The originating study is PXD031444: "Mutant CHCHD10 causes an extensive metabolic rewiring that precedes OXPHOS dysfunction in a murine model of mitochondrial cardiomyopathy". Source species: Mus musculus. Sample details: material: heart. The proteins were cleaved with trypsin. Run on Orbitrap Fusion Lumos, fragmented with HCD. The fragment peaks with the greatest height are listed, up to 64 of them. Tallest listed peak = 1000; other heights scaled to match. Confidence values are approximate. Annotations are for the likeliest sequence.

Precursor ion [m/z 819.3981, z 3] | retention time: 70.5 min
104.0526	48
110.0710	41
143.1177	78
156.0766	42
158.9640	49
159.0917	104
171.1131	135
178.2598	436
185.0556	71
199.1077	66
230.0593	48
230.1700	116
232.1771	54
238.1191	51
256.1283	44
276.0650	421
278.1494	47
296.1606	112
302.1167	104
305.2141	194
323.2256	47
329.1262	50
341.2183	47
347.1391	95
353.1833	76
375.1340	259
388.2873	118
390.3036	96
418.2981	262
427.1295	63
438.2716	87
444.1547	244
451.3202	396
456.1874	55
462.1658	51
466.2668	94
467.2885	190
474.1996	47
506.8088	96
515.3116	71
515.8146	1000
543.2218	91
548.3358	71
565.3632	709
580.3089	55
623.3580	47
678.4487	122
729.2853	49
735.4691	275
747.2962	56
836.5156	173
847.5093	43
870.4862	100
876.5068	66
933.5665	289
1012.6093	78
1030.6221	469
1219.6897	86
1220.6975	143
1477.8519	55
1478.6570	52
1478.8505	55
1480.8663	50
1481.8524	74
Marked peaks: y1 at 451.3202; y2 at 565.3632; y3 at 678.4487; y4 at 735.4691; y5 at 836.5156; y6 at 933.5665; y6++ at 467.2885; y7 at 1030.6221; y7++ at 515.8146; b2 at 276.0650; b3 at 375.1340; b4 at 462.1658; b7 at 747.2962; y2-NH3 at 548.3358; y7-H2O at 1012.6093; y7-H2O++ at 506.8088; b4-H2O at 444.1547; b5-H2O at 543.2218; b7-H2O at 729.2853; a3 at 347.1391; internal-GI-CO at 143.1177; internal-GI at 171.1131; internal-TP at 199.1077; internal-PTG-H2O at 238.1191; internal-PTG at 256.1283; internal-TPP-H2O at 278.1494; internal-TPP at 296.1606; internal-PPTG at 353.1833; internal-PPTGI at 466.2668; internal-GEWT at 474.1996; internal-PPTGIN at 580.3089; M immonium at 104.0526; W immonium at 159.0917; cleaved tag at 305.2141
Ranked matches: {"C(cam)DVSVGEWTMC(cam)TPPTGINK(tmtpro)": "90%"}
Modified residues: carbamidomethylation on C1, carbamidomethylation on C11 and a TMTpro tag on K19 | Elemental formula: C98[13C]7H167N25[15N]2O34S3 | Monoisotopic mass: 2455.1506 Da | Precursor neutral mass: 2455.172 Da